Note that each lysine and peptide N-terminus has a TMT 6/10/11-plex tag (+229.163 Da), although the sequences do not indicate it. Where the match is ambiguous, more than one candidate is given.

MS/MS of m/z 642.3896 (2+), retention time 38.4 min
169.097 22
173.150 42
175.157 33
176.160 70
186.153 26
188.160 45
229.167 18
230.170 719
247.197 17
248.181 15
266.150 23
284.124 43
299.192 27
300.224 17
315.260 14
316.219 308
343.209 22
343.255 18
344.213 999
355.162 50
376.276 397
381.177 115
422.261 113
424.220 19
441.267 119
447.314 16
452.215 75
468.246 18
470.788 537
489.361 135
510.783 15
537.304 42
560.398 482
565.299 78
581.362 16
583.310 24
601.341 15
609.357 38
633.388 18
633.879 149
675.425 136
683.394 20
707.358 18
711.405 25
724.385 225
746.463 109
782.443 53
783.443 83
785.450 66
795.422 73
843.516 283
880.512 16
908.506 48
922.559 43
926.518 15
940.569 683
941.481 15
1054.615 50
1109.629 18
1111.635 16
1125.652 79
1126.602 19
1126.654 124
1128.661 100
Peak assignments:
| m/z | ion |
|---|---|
| 376.28 | y1 |
| 489.36 | y2 |
| 560.40 | y3 |
| 675.43 | y4 |
| 746.46 | y5 |
| 843.52 | y6 |
| 422.26 | y6^2 |
| 940.57 | y7 |
| 470.79 | y7^2 |
| 344.21 | b1 |
| 441.27 | b2 |
| 609.36 | b4 |
| 724.39 | b5 |
| 795.42 | b6 |
| 908.51 | b7 |
| 922.56 | y7-H2O |
| 707.36 | b5-NH3 |
| 316.22 | a1 |
| 581.36 | a4 |
| 880.51 | a7 |
| 633.39 | parent-H2O^2 |
| 633.88 | parent-NH3^2 |
| 169.10 | int(PA) |
| 266.15 | int(PPA) |
| 284.12 | int(PAD) |
| 355.16 | int(PADA) |
| 381.18 | int(PPAD) |
| 452.22 | int(PPADA) |
| 468.25 | int(PADAI) |
| 565.30 | int(PPADAI) |
| 230.17 | tag ion |
Plausible peptides:
#1 NPPADAIK	confident
Modifications: only the fixed ones; Molecular formula: C52[13C]8H100N12[15N]2O16; Precursor error: -0.3 ppm; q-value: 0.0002; Species: Drosophila melanogaster; Order not fixed by the main ion series: none

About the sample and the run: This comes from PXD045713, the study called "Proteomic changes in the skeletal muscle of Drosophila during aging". The biological source of the sample is Drosophila melanogaster. Proteolytic enzyme: trypsin. Spectra from Orbitrap Fusion, fragmentation method HCD.